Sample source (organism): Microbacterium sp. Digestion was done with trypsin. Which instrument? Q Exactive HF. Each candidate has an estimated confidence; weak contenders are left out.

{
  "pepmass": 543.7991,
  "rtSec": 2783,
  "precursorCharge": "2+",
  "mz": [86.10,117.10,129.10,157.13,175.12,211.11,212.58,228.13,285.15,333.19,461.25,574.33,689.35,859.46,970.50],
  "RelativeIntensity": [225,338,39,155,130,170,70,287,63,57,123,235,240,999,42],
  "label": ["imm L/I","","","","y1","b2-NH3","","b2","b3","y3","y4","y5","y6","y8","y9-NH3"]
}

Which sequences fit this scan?
VQGLDLQSAR
P(correct): 99%
Not ruled out: none